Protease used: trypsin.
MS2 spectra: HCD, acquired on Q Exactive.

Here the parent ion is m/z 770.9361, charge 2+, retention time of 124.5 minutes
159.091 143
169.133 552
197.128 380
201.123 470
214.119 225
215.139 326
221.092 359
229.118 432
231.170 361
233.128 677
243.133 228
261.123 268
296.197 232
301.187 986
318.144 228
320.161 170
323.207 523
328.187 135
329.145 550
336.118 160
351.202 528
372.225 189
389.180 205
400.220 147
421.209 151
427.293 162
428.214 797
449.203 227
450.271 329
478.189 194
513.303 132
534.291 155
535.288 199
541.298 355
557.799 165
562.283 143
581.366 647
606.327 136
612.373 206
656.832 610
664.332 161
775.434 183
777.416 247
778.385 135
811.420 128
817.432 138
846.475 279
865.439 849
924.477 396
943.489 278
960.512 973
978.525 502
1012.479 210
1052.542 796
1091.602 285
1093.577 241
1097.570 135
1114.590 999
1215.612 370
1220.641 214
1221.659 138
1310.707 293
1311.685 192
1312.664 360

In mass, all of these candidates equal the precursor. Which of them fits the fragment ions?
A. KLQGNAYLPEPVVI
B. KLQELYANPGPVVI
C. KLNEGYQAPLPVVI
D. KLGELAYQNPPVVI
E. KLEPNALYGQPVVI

Candidate B, KLQELYANPGPVVI.

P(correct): 90%
Labelled peaks: y2 = 231.170 | int PVV = 296.197 | int PGPV = 351.202 | y4 = 427.293 | int PGPVV = 450.271 | b10++ = 557.799 | y6 = 581.366 | b11++ = 606.327 | b5 = 612.373 | b6 = 775.434 | b7 = 846.475 | b8-NH3 = 943.489 | b8 = 960.512 | b10-NH3 = 1097.570 | b10 = 1114.590 | b12 = 1310.707